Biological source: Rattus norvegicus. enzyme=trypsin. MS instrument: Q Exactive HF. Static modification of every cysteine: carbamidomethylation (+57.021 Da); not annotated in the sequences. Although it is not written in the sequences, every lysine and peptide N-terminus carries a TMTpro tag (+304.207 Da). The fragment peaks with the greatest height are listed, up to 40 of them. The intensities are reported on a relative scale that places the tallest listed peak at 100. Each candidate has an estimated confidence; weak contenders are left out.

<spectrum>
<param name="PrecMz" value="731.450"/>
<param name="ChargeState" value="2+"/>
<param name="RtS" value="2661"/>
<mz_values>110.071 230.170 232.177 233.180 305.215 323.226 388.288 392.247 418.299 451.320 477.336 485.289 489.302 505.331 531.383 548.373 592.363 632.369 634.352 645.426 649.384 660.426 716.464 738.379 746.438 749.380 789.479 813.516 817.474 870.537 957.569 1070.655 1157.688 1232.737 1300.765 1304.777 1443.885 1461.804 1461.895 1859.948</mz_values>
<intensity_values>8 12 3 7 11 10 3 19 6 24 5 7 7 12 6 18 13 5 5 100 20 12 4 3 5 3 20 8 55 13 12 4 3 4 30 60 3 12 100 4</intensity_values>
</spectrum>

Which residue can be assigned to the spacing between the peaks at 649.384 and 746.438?
Here the gap is 97.054, a match for proline (P) with its residue mass of 97.053.

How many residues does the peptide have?
It has 9 residues.

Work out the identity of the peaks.
tag ion = 305.215; b1 = 392.247; y1 = 451.320; a2 = 477.336; b2 = 505.331; y2 = 548.373; b3 = 592.363; y3 = 645.426; b4 = 649.384; y4 = 716.464; b5 = 746.438; a6 = 789.479; y5 = 813.516; b6 = 817.474; y6 = 870.537; y7 = 957.569; y8 = 1070.655; p = 1461.895

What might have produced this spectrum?
SISGPAPPK - confident